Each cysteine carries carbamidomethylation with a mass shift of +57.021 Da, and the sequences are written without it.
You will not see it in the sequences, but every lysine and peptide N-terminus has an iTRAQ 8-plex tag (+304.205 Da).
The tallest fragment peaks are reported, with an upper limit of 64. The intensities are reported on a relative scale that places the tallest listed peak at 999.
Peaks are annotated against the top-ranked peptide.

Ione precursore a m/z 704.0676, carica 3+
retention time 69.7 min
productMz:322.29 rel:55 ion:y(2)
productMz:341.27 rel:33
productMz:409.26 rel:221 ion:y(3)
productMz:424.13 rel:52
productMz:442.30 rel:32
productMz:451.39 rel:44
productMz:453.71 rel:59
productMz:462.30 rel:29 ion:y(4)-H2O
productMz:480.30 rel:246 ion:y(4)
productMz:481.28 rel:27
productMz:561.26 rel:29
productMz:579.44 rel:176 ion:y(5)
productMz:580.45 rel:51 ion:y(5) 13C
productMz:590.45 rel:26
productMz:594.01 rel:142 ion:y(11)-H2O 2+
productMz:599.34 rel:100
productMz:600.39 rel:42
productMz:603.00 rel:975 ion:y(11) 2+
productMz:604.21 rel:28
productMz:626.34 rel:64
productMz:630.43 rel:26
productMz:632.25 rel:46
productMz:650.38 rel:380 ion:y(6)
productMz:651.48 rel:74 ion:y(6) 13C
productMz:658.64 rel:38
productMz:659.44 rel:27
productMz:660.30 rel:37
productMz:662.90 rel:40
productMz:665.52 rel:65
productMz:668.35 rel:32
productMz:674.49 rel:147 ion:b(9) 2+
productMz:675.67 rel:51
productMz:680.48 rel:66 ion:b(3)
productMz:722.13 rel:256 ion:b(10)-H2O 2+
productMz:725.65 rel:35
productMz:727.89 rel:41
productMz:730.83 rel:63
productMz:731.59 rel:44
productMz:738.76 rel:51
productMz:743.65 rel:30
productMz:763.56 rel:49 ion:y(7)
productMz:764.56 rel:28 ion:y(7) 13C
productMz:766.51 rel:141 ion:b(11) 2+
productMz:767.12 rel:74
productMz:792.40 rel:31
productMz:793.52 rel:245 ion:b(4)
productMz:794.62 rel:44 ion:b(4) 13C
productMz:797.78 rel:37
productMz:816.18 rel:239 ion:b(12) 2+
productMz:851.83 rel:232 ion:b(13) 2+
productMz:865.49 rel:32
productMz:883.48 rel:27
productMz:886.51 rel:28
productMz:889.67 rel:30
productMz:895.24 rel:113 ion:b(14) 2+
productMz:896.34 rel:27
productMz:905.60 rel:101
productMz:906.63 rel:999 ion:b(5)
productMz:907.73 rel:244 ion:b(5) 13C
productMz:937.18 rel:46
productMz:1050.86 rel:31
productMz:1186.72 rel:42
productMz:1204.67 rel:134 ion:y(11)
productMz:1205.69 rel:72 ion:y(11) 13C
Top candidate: FLDLIPQDTLAVASFR
Match probability: 0.99
Modifications: only the fixed ones
Precursor error: +1.6 ppm
Bonds covered: 9 of 15
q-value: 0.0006
Source protein: Serine/threonine-protein kinase ATR (Atr, D3Z822)
Position in protein: 1627-1642
Measured neutral mass: 2109.181 Da
Residues the ladder does not order: F1-D3, P6-T9, F15-R16

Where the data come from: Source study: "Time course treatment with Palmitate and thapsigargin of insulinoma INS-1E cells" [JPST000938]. Organism(s): Rattus rattus. Experimental condition: material: INS-1E insulinoma cells; strain: INS-1E. Protein cleavage by trypsin. Instrument used: LTQ Orbitrap Velos. Fragmentation used: CID. Expect fragment mass errors of up to 0.5 m/z.